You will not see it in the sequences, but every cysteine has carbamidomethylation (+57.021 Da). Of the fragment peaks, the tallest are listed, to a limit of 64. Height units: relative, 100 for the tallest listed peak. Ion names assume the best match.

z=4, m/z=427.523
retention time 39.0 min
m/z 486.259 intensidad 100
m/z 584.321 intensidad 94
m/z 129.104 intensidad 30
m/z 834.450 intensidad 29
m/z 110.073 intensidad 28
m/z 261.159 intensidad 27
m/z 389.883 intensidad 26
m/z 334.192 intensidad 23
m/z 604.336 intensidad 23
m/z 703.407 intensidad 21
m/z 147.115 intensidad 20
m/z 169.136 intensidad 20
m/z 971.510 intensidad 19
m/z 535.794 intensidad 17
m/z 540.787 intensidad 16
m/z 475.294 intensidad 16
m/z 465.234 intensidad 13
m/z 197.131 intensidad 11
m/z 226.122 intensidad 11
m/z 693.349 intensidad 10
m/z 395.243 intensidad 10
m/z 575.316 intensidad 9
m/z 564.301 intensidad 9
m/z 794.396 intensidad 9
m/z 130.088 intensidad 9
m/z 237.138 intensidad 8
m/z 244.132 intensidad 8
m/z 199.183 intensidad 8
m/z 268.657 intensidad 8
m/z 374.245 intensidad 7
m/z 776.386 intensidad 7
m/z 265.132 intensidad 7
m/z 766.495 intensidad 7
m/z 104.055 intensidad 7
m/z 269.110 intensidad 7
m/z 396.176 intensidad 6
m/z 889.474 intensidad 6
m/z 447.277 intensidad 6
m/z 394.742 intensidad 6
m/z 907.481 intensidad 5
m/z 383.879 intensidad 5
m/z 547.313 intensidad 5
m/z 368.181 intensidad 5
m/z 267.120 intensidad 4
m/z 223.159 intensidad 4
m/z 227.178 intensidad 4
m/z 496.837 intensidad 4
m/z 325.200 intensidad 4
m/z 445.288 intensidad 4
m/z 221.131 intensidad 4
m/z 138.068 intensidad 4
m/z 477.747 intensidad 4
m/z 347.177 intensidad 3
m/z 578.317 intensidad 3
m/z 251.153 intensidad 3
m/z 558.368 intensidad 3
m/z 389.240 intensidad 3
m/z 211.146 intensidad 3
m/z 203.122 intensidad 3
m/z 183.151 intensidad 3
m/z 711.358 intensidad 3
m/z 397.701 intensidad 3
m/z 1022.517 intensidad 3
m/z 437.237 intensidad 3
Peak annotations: 147.115 -> y1; 389.240 -> y3; 547.313 -> y5; 227.178 -> b2; 496.837 -> b9²⁺; 129.104 -> y1-H2O; 130.088 -> y1-NH3; 237.138 -> y4-NH3²⁺; 604.336 -> y12-NH3²⁺; 169.136 -> b3-H2O²⁺; 199.183 -> a2
What it could be:
1) ILKKPEVLAPAGTLEK (prob. 90%)
Elemental formula: C79H139N19O22 | Share of listed intensity explained: 17% | Taxon: Carnobacterium maltaromaticum | Precursor neutral mass: 1706.063 Da
Likely co-fragmented peptide: IPVHMVETINK [z=3] - 211.146 -> b2; 261.159 -> y2; 374.245 -> y3; 447.277 -> b4; 475.294 -> y4; 578.317 -> b5; 703.407 -> y6; 834.450 -> y7; 907.481 -> b8; 971.510 -> y8

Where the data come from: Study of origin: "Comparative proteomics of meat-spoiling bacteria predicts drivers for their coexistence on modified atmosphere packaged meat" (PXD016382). Conditions of this sample: material: bacterial cells; medium: meat simulation medium; time: exponential growth phase. Protease for the digest: trypsin. Acquisition: HCD on Q Exactive HF-X.